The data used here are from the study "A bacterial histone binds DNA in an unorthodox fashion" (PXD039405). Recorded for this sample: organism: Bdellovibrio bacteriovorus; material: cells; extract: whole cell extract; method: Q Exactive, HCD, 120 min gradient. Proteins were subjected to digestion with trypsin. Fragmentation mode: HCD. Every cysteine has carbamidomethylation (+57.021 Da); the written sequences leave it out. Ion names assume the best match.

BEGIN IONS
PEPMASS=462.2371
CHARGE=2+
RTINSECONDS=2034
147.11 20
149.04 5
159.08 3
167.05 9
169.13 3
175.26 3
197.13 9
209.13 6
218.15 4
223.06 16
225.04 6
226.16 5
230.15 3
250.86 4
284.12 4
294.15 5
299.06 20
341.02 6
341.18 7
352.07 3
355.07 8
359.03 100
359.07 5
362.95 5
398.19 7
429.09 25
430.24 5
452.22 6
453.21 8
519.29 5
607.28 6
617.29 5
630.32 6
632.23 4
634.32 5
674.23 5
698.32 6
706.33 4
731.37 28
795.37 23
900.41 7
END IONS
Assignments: y1 at 147.11, y2 at 294.15, y6 at 698.32, y7 at 795.37, y7++ at 398.19, b2 at 226.16, b3 at 341.18, b6 at 630.32, y2-CH4SO at 230.15, y5-CH4SO at 519.29, y6-CH4SO at 634.32, y7-CH4SO at 731.37, b2-NH3 at 209.13, internal-PN[Deamidated]A at 284.12
Putative peptide: KPN[Deamidated]AAFM[Oxidation]K - 0.98
Precursor mass error: +1.5 ppm; Cleavages seen: 5 of 7; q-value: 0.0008